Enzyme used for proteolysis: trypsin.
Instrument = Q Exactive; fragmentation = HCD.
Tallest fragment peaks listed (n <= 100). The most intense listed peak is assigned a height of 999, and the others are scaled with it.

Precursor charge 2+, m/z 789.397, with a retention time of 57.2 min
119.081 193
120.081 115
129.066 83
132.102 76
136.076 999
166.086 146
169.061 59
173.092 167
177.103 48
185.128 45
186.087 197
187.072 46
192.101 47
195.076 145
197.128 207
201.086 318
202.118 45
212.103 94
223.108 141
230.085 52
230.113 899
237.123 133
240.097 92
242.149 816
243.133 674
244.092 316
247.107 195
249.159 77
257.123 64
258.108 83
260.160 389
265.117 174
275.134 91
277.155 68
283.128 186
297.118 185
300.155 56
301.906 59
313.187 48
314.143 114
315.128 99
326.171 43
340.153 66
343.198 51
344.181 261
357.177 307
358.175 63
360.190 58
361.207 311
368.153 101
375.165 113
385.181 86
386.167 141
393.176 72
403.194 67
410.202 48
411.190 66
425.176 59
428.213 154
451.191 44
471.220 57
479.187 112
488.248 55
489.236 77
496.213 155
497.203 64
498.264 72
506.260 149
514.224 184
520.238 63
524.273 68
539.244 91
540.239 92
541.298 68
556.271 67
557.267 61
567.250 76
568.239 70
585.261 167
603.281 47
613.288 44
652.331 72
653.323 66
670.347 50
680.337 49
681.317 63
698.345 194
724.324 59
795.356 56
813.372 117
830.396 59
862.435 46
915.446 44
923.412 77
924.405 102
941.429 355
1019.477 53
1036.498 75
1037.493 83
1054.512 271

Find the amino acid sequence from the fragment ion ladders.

The precursor is at m/z 789.397, its charge is 2+, and its neutral mass is 1576.779 Da.

y ladder, read from the C-terminal end, beginning with water plus a proton (19.018):
y1 132.102: +113.084 = L/I
y2 260.160: +128.058 = Q
y3 361.207: +101.047 = T
y4 524.273: +163.066 = Y
Going from the last y ion to the whole peptide (MH+): 1053.51 = an unresolved gap

b ladder, read from the N-terminal end, beginning with a proton (1.007):
b2 201.086: +200.079 = a gap (could be A + E, in either order)
b3 258.108: +57.022 = G
b4 386.167: +128.059 = Q
b5 514.224: +128.057 = Q
b6 585.261: +71.037 = A
b7 698.345: +113.084 = L/I
b8 813.372: +115.027 = D
b9 941.429: +128.057 = Q
b10 1054.512: +113.083 = L/I

Result: (200.079 Da)GQQALDQLYTQL, incomplete where a mass is shown. Read L as L or I.

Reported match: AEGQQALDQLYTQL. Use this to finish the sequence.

200.079 Da is AE, whose residues add up to 200.080.
The peptide's calculated mass is 1576.773 Da.

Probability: 99%
Matched peaks: y1 132.10 | y2 260.16 | y3 361.21 | y4 524.27 | b2 201.09 | b3 258.11 | b4 386.17 | b5 514.22 | b6 585.26 | b7 698.35 | b8 813.37 | b9 941.43 | b10 1054.51 | y2-H2O 242.15 | y2-NH3 243.13 | y3-H2O 343.20 | y3-NH3 344.18 | y4-H2O 506.26 | y7-H2O 862.44 | b3-H2O 240.10 | b4-H2O 368.15 | b5-H2O 496.21 | b5-NH3 497.20 | b6-H2O 567.25 | b6-NH3 568.24 | b7-H2O 680.34 | b7-NH3 681.32 | b8-H2O 795.36 | b9-H2O 923.41 | b9-NH3 924.41 | b10-H2O 1036.50 | b10-NH3 1037.49 | a2 173.09 | a3 230.11 | a6 557.27 | a7 670.35 | int EG-H2O 169.06 | int AL 185.13 | int GQ 186.09 | int EG 187.07 | int YT-CO 237.12 | int DQ 244.09 | int YT-H2O 247.11 | int LY-CO 249.16 | int QQ 257.12 | int YT 265.12 | int LY 277.16 | int EGQ-H2O 297.12 | int ALD 300.16 | int QAL 313.19 | int GQQ 314.14 | int EGQ 315.13 | int LDQ 357.18 | int YTQ-H2O 375.17 | int GQQA 385.18 | int YTQ 393.18 | int QALD 428.21 | int DQLY 520.24 | imm. Y 136.08